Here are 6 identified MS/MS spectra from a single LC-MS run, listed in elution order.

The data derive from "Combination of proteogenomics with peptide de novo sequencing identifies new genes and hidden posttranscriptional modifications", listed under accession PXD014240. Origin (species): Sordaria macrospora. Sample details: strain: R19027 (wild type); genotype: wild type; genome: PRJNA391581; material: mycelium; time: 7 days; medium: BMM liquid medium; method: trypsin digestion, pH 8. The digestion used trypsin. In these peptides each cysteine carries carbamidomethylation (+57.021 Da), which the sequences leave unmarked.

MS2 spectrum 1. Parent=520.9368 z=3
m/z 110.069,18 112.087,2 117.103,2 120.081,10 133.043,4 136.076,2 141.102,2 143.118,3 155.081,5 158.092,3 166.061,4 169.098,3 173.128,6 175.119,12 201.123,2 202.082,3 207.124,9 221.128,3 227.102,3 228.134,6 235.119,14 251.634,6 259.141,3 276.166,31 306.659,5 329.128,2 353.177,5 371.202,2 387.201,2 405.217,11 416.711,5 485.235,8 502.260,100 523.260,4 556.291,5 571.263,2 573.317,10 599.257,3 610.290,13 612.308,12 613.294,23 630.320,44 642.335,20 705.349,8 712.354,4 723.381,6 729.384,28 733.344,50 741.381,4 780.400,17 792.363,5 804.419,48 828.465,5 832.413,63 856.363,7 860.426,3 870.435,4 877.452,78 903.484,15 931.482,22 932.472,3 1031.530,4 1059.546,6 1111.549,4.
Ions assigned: y1 +R = 175.119 | y2 +T = 276.166 | y4 +PE = 502.260 | y4++ = 251.634 | y5 +Q = 630.320 | y6 +V = 729.384 | b5 = 573.317 | b6 +C = 733.344 | b7 +V = 832.413 | b7++ = 416.711 | b8 +V = 931.482 | b9 +Q = 1059.546 | y1-NH3 = 158.092 | y2-NH3 = 259.141 | y3-H2O = 387.201 | y4-NH3 = 485.235 | y5-H2O = 612.308 | y5-NH3 = 613.294 | y5-H2O++ = 306.659 | b5-NH3 = 556.291 | a2 = 221.128 | a6 = 705.349 | a7 = 804.419 | a8 = 903.484 | int PA-CO = 141.102 | int PA = 169.098 | int PE = 227.102 | int VQ = 228.134 | int PAC = 329.128 | imm R-NH3 = 112.087 | imm F = 120.081 | imm C(cam) = 133.043
What it could be:
#1 FTRPACVVQPETR	high
Modifications: only the fixed ones
Calculated mass: 1559.7878 Da
Likely co-fragmented peptide: LSNM[Oxidation]HIQEPHPGLSNAYR (4+), giving b2 = 201.123 | y4 = 523.260 | b5 = 599.257 | y5 = 610.290 | y6 = 723.381 | y7 = 780.400 | y8 = 877.452

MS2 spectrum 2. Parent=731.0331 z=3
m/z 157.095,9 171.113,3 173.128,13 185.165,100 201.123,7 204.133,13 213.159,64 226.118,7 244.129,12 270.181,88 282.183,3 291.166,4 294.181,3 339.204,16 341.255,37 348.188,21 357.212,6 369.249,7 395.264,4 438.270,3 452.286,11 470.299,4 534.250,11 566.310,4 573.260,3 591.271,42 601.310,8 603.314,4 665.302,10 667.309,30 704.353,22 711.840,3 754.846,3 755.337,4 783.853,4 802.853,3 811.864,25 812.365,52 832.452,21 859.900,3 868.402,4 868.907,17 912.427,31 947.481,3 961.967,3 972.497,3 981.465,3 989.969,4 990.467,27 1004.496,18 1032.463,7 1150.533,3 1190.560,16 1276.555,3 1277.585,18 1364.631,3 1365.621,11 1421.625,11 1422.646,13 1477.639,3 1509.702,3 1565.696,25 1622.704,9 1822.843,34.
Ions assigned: y2 +GK = 204.133 | y3 +S = 291.166 | y4 +G = 348.188 | y6 +GE = 534.250 | y7 +G = 591.271 | y8 +L = 704.353 | y9 +K = 832.452 | y10 +D = 947.481 | y11 +G = 1004.496 | y13 +GE = 1190.560 | y14 +S = 1277.585 | y15 +S = 1364.631 | y16 +G = 1421.625 | y17++ +S = 754.846 | y18 +G = 1565.696 | y19 +G = 1622.704 | y19++ = 811.864 | y20++ +L = 868.402 | y21 +S = 1822.843 | y23++ +GV = 989.969 | b2 +VL = 213.159 | b3 +G = 270.181 | b4 +V = 369.249 | y7-H2O = 573.260 | y19-H2O++ = 802.853 | y20-NH3++ = 859.900 | y23-NH3++ = 981.465 | b5-H2O = 438.270 | a2 = 185.165 | a4 = 341.255 | int GV = 157.095 | int LG = 171.113 | int SL-CO = 173.128 | int SL = 201.123 | int DK = 244.129 | int DKL = 357.212
What it could be:
#1 VLGVSLGGSGSSGEGDKLGGEGSGK	high
Modifications: none
Calculated mass: 2190.0764 Da

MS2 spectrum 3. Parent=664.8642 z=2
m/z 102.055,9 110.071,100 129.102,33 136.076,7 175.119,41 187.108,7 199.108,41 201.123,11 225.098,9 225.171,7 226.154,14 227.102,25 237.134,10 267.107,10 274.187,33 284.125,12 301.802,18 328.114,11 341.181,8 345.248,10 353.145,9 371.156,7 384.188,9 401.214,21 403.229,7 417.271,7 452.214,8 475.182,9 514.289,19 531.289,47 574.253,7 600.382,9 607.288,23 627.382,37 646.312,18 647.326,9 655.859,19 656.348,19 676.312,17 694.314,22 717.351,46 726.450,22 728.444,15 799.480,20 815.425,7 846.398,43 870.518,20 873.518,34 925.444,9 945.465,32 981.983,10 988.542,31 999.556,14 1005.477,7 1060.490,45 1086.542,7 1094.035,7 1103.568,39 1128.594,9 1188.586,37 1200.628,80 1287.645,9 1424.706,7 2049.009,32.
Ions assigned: y1 +R = 175.119 | y5 = 600.382 | y6 +Q = 728.444 | y7 +A = 799.480 | y8 +A = 870.518 | y9 +E = 999.556 | y10 +E = 1128.594 | b2 +LS = 201.123 | parent-H2O++ = 655.859 | parent-NH3++ = 656.348 | imm E = 102.055
What it could be:
#1 LSEEAAQQLLAR	fairly high
Modifications: none
Calculated mass: 1327.7096 Da

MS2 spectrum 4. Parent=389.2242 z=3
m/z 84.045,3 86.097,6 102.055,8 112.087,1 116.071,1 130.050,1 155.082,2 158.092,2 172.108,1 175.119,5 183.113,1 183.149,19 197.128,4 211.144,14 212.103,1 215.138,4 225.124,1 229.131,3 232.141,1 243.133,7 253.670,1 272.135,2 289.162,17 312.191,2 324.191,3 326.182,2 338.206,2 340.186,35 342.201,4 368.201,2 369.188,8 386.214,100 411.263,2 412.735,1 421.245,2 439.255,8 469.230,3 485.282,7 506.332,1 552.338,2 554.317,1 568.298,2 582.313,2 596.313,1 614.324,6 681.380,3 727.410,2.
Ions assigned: y1 +R = 175.119 | y2 +G = 232.141 | y3 +G = 289.162 | y4 +P = 386.214 | y5 +V = 485.282 | y6 +E = 614.324 | y7 +I = 727.410 | y8++ +P = 412.735 | b2 +EI = 243.133 | b3 +V = 342.201 | b4 +P = 439.255 | b5 +I = 552.338 | b6 +E = 681.380 | y1-NH3 = 158.092 | y3-NH3 = 272.135 | y4-H2O = 368.201 | y4-NH3 = 369.188 | y6-H2O = 596.313 | b2-H2O = 225.124 | b3-H2O = 324.191 | b4-H2O = 421.245 | a1 = 102.055 | a2 = 215.138 | a4 = 411.263 | int PG = 155.082 | int PI-CO = 183.149 | int VP = 197.128 | int PI = 211.144 | int PGG = 212.103 | int PIE = 340.186 | imm E-H2O = 84.045 | imm L/I = 86.097 | imm R-NH3 = 112.087
What it could be:
#1 EIVPIEVPGGR	high
Modifications: none
Calculated mass: 1164.6503 Da

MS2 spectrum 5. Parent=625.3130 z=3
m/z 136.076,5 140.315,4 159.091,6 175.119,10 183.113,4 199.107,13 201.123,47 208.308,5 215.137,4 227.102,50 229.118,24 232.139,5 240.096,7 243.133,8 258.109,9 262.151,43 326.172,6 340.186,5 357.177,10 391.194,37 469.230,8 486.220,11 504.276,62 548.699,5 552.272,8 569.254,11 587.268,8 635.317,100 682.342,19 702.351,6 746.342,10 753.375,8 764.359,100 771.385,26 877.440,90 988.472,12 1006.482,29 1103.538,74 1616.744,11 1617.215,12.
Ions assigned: y1 +R = 175.119 | y2 +S = 262.151 | y3 +E = 391.194 | y4 +I = 504.276 | y5 +M = 635.317 | y6 +E = 764.359 | y7 +L = 877.440 | y8 +E = 1006.482 | y9 +P = 1103.538 | y9++ = 552.272 | b2 +DL = 229.118 | b3 +Q = 357.177 | b4 +E = 486.220 | b5 +T = 587.268 | b7 +LA = 771.385 | y6-H2O = 746.342 | y8-H2O = 988.472 | b5-H2O = 569.254 | b6-H2O = 682.342 | b7-H2O = 753.375 | a2 = 201.123 | int PE-CO = 199.107 | int TL = 215.137 | int PE = 227.102 | int QE-H2O = 240.096 | int EL = 243.133 | int QE = 258.109 | int PEL = 340.186 | int PELE = 469.230
What it could be:
#1 DLQETLAPELEMIESR	high
Modifications: none
Calculated mass: 1872.9139 Da

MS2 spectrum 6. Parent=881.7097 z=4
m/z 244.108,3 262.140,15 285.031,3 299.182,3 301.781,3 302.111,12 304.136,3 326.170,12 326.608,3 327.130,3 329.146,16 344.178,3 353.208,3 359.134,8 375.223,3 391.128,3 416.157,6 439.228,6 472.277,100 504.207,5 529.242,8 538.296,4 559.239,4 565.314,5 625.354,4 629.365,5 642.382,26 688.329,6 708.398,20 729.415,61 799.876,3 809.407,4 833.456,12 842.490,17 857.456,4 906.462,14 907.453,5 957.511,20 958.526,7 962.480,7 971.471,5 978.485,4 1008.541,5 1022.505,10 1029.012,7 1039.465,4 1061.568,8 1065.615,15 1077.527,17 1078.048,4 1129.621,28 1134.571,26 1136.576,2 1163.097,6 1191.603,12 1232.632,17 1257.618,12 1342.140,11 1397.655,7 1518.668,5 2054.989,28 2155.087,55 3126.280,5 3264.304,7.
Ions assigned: y2 +DK = 262.140 | y3 +L = 375.223 | y4 +P = 472.277 | y6 +GL = 642.382 | y7 +S = 729.415 | y8 +I = 842.490 | y9 +D = 957.511 | b3 +DVN = 329.146 | b7 = 809.407 | b9 +NV = 1022.505 | b11 +LP = 1232.632 | b17++ = 971.471 | b18 +L = 2054.989 | b19++ +V = 1077.527 | y6-NH3 = 625.354 | b17-H2O++ = 962.480 | int GW = 244.108 | int WD = 302.111 | int PLD = 326.170 | int PND = 327.130 | int GWD = 359.134 | int GGWD = 416.157
What it could be:
#1 DVNVPFHNVLPM[Oxidation]VHPNDLVIGGWDISGLPLDK	fairly high
Modifications: oxidation on M12
Calculated mass: 3522.7970 Da
Likely co-fragmented peptide: M[Oxidation]DQIAIPDFAQGAMENWGLVTYR (3+), giving b3 = 391.128 | y3 = 439.228 | y4 = 538.296 | b6 = 688.329